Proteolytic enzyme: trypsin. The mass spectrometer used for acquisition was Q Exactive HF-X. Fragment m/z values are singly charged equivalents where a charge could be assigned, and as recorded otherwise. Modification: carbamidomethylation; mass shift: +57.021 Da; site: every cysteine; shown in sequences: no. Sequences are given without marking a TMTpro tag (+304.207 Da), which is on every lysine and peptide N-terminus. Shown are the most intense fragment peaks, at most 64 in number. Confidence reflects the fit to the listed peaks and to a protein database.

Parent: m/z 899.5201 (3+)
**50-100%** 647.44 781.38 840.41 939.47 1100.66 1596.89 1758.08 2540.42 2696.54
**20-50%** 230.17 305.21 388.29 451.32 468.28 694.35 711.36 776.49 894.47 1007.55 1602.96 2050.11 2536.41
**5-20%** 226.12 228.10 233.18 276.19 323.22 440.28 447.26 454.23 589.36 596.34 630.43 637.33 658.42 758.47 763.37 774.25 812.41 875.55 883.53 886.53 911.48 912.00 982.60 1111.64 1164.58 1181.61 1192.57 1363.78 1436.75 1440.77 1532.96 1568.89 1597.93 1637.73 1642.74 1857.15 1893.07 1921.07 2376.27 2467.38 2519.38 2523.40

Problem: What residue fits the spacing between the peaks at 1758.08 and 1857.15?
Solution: Taking the difference yields 99.07, in agreement with valine (V), residue mass 99.07.

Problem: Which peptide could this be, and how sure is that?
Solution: YQDEVPQKPQVEPVK (0.99)

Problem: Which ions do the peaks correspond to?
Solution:
* 451.32 = y1
* 647.44 = y3
* 776.49 = y4
* 875.55 = y5
* 1100.66 = y7
* 1532.96 = y8
* 1758.08 = y10
* 1857.15 = y11
* 468.28 = b1
* 596.34 = b2
* 711.36 = b3
* 840.41 = b4
* 939.47 = b5
* 1164.58 = b7
* 1596.89 = b8
* 1921.07 = b11
* 2050.11 = b12
* 758.47 = y4-H2O
* 440.28 = a1
* 812.41 = a4
* 911.48 = a5
* 1568.89 = a8
* 1893.07 = a11
* 2696.54 = p
* 226.12 = PQ internal
* 454.23 = EVPQ internal
* 658.42 = PQK internal
* 883.53 = PQKPQ internal
* 982.60 = PQKPQV internal
* 305.21 = tag ion